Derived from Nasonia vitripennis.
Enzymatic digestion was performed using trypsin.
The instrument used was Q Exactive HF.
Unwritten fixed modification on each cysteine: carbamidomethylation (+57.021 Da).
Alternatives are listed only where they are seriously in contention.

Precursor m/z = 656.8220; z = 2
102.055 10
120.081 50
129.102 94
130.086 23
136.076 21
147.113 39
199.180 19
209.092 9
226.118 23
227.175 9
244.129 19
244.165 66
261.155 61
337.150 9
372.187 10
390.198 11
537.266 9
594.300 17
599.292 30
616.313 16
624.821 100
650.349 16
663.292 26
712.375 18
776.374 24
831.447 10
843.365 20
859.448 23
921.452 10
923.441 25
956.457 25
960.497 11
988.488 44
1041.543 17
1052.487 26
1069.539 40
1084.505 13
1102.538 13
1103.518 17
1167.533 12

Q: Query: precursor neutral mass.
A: Using (m/z − 1.00728) × 2, the mass is 1311.629 Da.

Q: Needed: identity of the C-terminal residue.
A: That is lysine (K).

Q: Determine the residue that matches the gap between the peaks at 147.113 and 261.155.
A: They sit 114.042 apart, and that matches asparagine (N) (residue mass 114.043).

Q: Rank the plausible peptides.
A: RM(ox)PFDLFENK (very high)

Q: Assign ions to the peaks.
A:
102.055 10 immonium E
120.081 50 immonium F
129.102 94 y1-H2O
130.086 23 y1-NH3
136.076 21 ?
147.113 39 y1
199.180 19 ?
209.092 9 ?
226.118 23 ?
227.175 9 ?
244.129 19 y2-NH3
244.165 66 ?
261.155 61 y2
337.150 9 ?
372.187 10 y3-H2O
390.198 11 y3
537.266 9 y4
594.300 17 ?
599.292 30 b5-CH4SO
616.313 16 ?
624.821 100 precursor-CH4SO++
650.349 16 y5
663.292 26 b5
712.375 18 b6-CH4SO
776.374 24 b6
831.447 10 ?
843.365 20 ?
859.448 23 b7-CH4SO
921.452 10 ?
923.441 25 b7
956.457 25 ?
960.497 11 ?
988.488 44 b8-CH4SO
1041.543 17 ?
1052.487 26 b8
1069.539 40 ?
1084.505 13 ?
1102.538 13 ?
1103.518 17 ?
1167.533 12 ?